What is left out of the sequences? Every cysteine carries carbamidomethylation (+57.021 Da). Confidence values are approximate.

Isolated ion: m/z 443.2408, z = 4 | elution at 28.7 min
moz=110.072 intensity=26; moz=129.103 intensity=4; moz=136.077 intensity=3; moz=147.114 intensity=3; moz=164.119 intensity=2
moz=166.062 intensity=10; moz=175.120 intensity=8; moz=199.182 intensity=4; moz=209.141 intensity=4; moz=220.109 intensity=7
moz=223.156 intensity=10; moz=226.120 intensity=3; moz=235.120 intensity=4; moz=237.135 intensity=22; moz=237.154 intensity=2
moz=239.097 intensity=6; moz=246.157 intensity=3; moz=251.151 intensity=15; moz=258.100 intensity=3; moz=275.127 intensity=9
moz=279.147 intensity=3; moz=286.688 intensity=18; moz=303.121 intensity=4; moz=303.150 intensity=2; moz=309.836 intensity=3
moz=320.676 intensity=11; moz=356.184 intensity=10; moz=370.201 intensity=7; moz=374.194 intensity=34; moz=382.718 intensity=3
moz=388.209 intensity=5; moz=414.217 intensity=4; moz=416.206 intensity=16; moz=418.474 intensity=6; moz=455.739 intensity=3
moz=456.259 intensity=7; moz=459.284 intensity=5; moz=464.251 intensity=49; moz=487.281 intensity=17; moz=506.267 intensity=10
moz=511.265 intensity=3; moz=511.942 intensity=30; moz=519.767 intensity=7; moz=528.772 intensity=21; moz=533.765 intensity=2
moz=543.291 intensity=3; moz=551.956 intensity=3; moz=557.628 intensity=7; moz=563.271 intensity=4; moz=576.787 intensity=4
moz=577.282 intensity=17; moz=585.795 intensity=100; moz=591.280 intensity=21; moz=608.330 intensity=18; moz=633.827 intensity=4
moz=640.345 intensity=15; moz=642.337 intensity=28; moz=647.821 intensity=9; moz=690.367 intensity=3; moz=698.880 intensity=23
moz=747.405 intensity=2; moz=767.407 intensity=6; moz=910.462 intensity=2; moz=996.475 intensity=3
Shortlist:
  VHHLINEYRPHQAR (confidence 99%)
Chemical formula: C78H120N28O20 | Mass error: +6.0 ppm | Explained intensity: 73% | Bonds covered: 11 of 13 | From protein: Mediator of RNA polymerase II transcription subunit 7 (MED7, O43513) | Protein positions: 119-132 | Protein's organism: Homo sapiens | Order taken from the database: P10-Q12
Fragment ions: 175.120 [y1]; 246.157 [y2]; 608.330 [y5]; 382.718 [y6++]; 464.251 [y7++]; 309.836 [y7+++]; 528.772 [y8++]; 585.795 [y9++]; 642.337 [y10++]; 698.880 [y11++]; 767.407 [y12++]; 511.942 [y12+++]; 557.628 [y13+++]; 418.474 [y13++++]; 237.135 [b2]; 374.194 [b3]; 487.281 [b4]; 388.209 [b9+++]; 747.405 [y6-NH3]; 910.462 [y7-NH3]; 455.739 [y7-NH3++]; 519.767 [y8-H2O++]; 576.787 [y9-H2O++]; 577.282 [y9-NH3++]; 633.827 [y10-NH3++]; 690.367 [y11-NH3++]; 356.184 [b3-H2O]; 209.141 [a2]; 459.284 [a4]; 223.156 [int. HL-CO]; 235.120 [int. PH]; 251.151 [int. HL]; 275.127 [int. HH]; 110.072 [immonium H]; 136.077 [immonium Y]

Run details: Source organism: Homo sapiens. MS2 fragmentation method: HCD.